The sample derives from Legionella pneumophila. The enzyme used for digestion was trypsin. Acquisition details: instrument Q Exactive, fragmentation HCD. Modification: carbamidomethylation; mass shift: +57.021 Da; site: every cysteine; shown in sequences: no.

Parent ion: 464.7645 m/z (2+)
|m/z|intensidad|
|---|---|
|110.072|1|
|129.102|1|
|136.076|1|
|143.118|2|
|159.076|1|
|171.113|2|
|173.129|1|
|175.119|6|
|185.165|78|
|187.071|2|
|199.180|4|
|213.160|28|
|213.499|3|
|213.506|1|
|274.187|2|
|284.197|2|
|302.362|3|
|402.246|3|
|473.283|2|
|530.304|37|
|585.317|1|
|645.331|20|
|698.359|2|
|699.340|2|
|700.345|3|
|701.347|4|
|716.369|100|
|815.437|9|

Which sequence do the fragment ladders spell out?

Precursor m/z 464.7645, charge 2+, neutral mass 927.514 Da.

Beginning at water plus a proton (19.018), read the y ions from the C-terminus:
y1 175.119: +156.101 = R
y2 274.187: +99.068 = V
y3 402.246: +128.059 = Q
y4 473.283: +71.037 = A
y5 530.304: +57.021 = G
y6 645.331: +115.027 = D
y7 716.369: +71.038 = A
y8 815.437: +99.068 = V
Between the last y ion and the whole peptide (MH+): 113.08 = L/I

b series, reading in from the N-terminus, initial value a proton (1.007):
b2 213.160: +212.153 = possibly L/I + V (order not shown)
b3 284.197: +71.037 = A

The spectrum is assigned to LVADGAQVR, calculated mass 927.514 Da. The steps do not tell L from I, so the letters chosen there are not shown by the ladders.

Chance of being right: 99%
Ion assignments:
VA-CO internal: 143.118
AD-CO internal: 159.076
VA internal: 171.113
y1: 175.119
a2: 185.165
AD internal: 187.071
b2: 213.160
y2: 274.187
b3: 284.197
y3: 402.246
y4: 473.283
y5: 530.304
y6: 645.331
y7-H2O: 698.359
y7-NH3: 699.340
y7: 716.369
y8: 815.437